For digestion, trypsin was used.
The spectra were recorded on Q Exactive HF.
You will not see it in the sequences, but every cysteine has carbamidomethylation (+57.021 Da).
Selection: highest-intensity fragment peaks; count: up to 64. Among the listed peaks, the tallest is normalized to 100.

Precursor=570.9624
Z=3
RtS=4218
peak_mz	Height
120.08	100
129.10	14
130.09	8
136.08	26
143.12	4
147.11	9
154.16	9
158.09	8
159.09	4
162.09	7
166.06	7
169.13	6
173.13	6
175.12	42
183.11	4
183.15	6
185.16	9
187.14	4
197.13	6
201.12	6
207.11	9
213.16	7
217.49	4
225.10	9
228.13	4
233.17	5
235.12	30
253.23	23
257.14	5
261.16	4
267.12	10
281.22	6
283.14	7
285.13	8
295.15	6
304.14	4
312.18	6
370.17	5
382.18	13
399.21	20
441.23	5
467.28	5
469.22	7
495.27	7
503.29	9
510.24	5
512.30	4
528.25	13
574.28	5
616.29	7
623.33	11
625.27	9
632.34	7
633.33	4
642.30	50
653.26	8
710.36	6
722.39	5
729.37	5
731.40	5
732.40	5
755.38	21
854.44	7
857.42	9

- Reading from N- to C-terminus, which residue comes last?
  Arginine [R].

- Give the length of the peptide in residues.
  Residues: 14.

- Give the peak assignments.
  175.12 is y1 +R, 312.18 is y2 +H, 399.21 is y3 +S, 528.25 is y4 +E, 642.30 is y5 +N, 755.38 is y6 +I, 854.44 is y7 +V, 469.22 is b4, 616.29 is b5 +F, 729.37 is b6 +L, 857.42 is b7 +Q, 158.09 is y1-NH3, 295.15 is y2-NH3, 382.18 is y3-NH3, 510.24 is y4-H2O, 625.27 is y5-NH3, 207.11 is a2, 441.23 is a4, 185.16 is internal VI-CO, 213.16 is internal VI, 225.10 is internal SH, 228.13 is internal QV, 233.17 is internal FL-CO, 235.12 is internal PH, 257.14 is internal HF-CO, 261.16 is internal FL, 285.13 is internal HF, 495.27 is internal PHFL, 623.33 is internal PHFLQ, 120.08 is imm. F

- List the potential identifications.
  - FSPHFLQVINESHR (prob. 0.99)

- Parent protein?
  DNA-binding transcriptional regulator BolA (bolA, B4EU51, Proteus mirabilis), residues 14 to 27.

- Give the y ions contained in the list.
  y1, y2, y3, y4, y5, y6 and y7.